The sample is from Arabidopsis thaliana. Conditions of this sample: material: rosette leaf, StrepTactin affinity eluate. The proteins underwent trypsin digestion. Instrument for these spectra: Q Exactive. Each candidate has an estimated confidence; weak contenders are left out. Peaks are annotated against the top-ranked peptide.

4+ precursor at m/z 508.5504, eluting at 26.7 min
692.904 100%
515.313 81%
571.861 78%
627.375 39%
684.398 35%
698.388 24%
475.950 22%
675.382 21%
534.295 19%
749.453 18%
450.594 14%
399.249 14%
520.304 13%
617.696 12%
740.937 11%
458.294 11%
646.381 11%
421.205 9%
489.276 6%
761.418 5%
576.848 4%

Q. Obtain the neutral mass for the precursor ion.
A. It comes to 2030.172 Da, via (m/z − 1.00728) × 4.

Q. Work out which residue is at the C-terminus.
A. R, that is, arginine.

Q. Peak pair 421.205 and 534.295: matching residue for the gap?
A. The gap is 113.090, which matches leucine or isoleucine (L/I), residue mass 113.084.

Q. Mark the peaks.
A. y11 2+ = 692.904; y8 2+ = 515.313; y9 2+ = 571.861; y10-NH3 2+ = 627.375; b11-H2O 2+ = 684.398; b4 = 534.295; y12 2+ = 749.453; y12-NH3 2+ = 740.937; y7 2+ = 458.294; y5 = 646.381; b3 = 421.205; b6 = 761.418

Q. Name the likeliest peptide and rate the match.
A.
  YKELINQLNIRELKTR | 99%

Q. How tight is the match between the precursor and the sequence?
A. The calculated m/z is 508.5482, so the error is +4.3 ppm.

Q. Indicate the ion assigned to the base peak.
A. The ion y11 2+ gives the peak at m/z 692.904; it corresponds to the last 11 residues (NQLNIRELKTR), charge 2+.

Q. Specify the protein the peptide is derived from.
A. Small ribosomal subunit protein uS15c (rps15, P56805), residues 73 to 88.